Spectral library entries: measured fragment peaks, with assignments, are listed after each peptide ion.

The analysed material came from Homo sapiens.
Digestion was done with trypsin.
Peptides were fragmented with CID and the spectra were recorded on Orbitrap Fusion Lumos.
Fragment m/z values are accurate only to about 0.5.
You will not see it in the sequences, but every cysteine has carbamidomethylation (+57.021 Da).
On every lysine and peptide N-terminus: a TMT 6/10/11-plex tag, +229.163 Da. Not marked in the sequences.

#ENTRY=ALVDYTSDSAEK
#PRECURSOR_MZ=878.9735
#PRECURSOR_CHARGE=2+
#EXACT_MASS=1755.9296
Product m/z	I (%)	Ion
273.24	4	a1
301.29	13	b1
376.31	17	y1
386.38	4	a2
413.47	1
414.35	24	b2
485.42	3	a3
487.33	2
505.35	9	y2
513.47	21	b3
530.44	2
576.38	6	y3
627.53	2
628.50	100	b4
645.49	2	y4-H2O
662.56	2
663.50	72	y4
664.50	3	y4 13C
760.49	1
763.56	3	a5
764.52	1
778.52	7	y5
790.87	1
791.57	16	b5
799.94	2
800.56	4
801.79	2
847.23	3
848.59	5	y6-NH3
855.00	1
856.13	3
857.05	6
858.09	2
861.12	4
864.39	3
865.58	14	y6
870.09	14	p-H2O++
892.61	8	b6
948.50	1
961.63	2	b7-H2O
966.64	24	y7
979.68	4	b7
997.64	1
1022.64	1
1076.66	3	b8-H2O
1093.81	2
1094.69	65	b8
1095.73	3	b8 13C
1111.64	3	y8-H2O
1128.94	3
1129.68	86	y8
1130.66	5	y8 13C
1181.65	5	b9
1224.79	1
1226.74	3	y9-H2O
1227.63	2
1234.73	3	b10-H2O
1244.69	45	y9
1245.78	2	y9 13C
1252.75	6	b10
1325.69	2
1343.79	28	y10
1344.73	1	y10 13C
1353.77	3	a11
1363.67	1
1381.78	19	b11
1382.57	1
1399.80	5
1438.85	1	y11-H2O
1456.85	18	y11
1527.81	10
1581.89	2
1582.90	1
1584.92	2
1598.92	15
1599.88	15
1600.88	9
1601.93	9
1602.92	13
Certainty: firm

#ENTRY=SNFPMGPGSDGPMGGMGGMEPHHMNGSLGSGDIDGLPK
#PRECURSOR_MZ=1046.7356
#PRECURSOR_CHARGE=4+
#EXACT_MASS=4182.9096
Product m/z	I (%)	Ion
376.32	2	y1
431.22	2
472.52	2
473.36	41	y2
474.36	9	y2 13C
550.35	2	a3
578.38	8	b3
579.36	3	b3 13C
643.55	13	y4
644.49	5	y4 13C
758.58	13	y5
759.54	5	y5 13C
795.25	2
806.54	11	b5
807.55	5	b5 13C
813.21	2
863.52	9	b6
864.51	4	b6 13C
871.67	6	y6
872.63	3	y6 13C
894.67	3
915.00	2
962.17	2
962.90	1
970.71	6
982.45	2
983.66	3
986.69	2	y7
989.67	16
990.50	2
994.34	5
1000.35	3
1017.67	2	b8
1019.23	7
1020.21	2
1031.45	4
1086.91	2
1099.74	4
1104.91	6
1105.80	32
1106.78	2
1108.36	6
1121.38	2
1127.45	7
1130.85	2
1134.15	4
1137.51	4
1143.45	26
1144.44	2
1161.69	3
1162.78	4
1175.82	6
1181.80	36
1187.73	3	y10
1188.80	4
1189.89	4	y21++
1190.70	4
1194.85	7
1200.12	2
1200.85	36
1203.78	3
1218.47	8	y22++
1219.52	19	b10
1220.66	9	b10 13C
1221.64	3
1223.32	5
1226.57	3
1229.21	30
1230.14	2
1232.62	13
1238.55	100
1247.40	5
1248.29	5
1276.69	4	b11
1277.70	3	b11 13C
1284.48	4
1303.64	2
1304.93	2
1312.72	7
1313.88	4
1340.95	8	y25++
1341.77	4
1369.37	2
1370.86	3
1371.57	3
1407.05	1
1454.49	2
1455.47	5
1484.03	4
1490.95	2
1499.57	4
1500.27	3
1504.74	3	b13
1505.78	2	b13 13C
1528.06	2
1541.10	2
1562.84	2
1571.89	2
1658.37	2
1856.66	2
Certainty: firm

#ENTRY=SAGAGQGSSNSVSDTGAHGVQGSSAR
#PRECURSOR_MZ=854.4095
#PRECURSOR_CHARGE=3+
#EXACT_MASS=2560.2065
Product m/z	I (%)	Ion
248.14	8
379.57	13
422.38	8
445.27	9	b3
450.23	12
457.81	19
477.37	20	y5
499.45	7
513.70	12
516.41	13	b4
540.89	8
542.53	7
558.17	14
564.21	22
564.90	42
566.15	12
567.52	26
585.03	8
605.38	37	y6
607.87	11
622.29	7	y13++
634.93	10
641.83	17
642.53	8
652.17	9
656.29	8
663.01	7
665.68	11	y14++
683.55	9	b6-H2O
700.51	12
701.55	11
716.36	7
719.36	9
726.14	9
729.92	12
735.61	7
736.60	8
741.75	19
744.74	10
749.74	7
758.48	13	b7 or y16++
761.56	100	y8
762.44	18	y8 13C
763.70	9
764.95	10
779.73	11
796.43	7
806.70	13
809.18	13
813.25	22
814.55	11
818.92	19
819.59	11
822.76	16
823.51	12
827.74	8
829.17	8
831.53	11
836.89	35
838.31	10
840.80	11
842.33	13
842.94	76
846.62	21
883.95	12
887.01	7
898.51	33	y9
899.57	24	y9 13C
901.67	32
904.67	13
930.10	42
954.63	12
965.59	7
970.39	18
978.94	24	b20++
979.58	12
1010.40	7
1024.04	12
1034.66	16
1037.56	8
1043.31	45	b21++
1047.33	10
1056.37	17
1084.90	7
1107.09	10
1115.59	25
1123.31	8	y25++
1124.80	13
1131.20	7
1193.95	7
1204.31	7
1205.42	19
1215.67	15	b12-NH3
1244.97	8
1312.63	7	y14-NH3
1329.42	11
1330.55	43
1417.65	24
1434.80	11	b14
1435.65	9	b14 13C
Certainty: firm

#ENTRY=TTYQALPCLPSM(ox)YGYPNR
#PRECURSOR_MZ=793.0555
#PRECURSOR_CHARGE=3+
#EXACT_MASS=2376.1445
Product m/z	I (%)	Ion
258.18	2
280.27	1
362.22	2
371.27	4
376.34	1
386.27	19	y3
397.83	6	b5++
432.37	2
454.39	8	b6++
502.96	1
537.27	2
549.44	6	y4
550.87	11	y9++
552.24	1
582.92	3	b8++
593.89	5
595.42	3	b3
606.43	5	y5
607.51	5
612.46	1
639.53	5	b9++
684.40	2
687.56	3	y11++
695.57	1
702.51	1
715.45	4
722.61	1
723.57	13	b4
727.12	2	y12-H2O++
735.98	87	y12++
750.59	1
761.13	3
766.45	4
769.40	7	y6
771.86	2
773.11	2
775.18	2
776.40	2
777.19	1
784.10	2
828.36	1
865.46	3
870.84	1
886.55	2
898.58	1
906.73	4
907.64	100	b6
908.66	6	b6 13C
915.04	2	b14++
922.48	4
982.61	2
996.65	13	b15++
1003.58	1
1057.55	4
1085.54	18
1086.55	2
1093.81	1
1100.63	31	y9
1101.84	2
1164.71	4	b8
1213.66	2	y10
1277.82	14	b9
1278.76	1	b9 13C
1373.73	1	y11
1470.78	20	y12
1471.76	2	y12 13C
Certainty: firm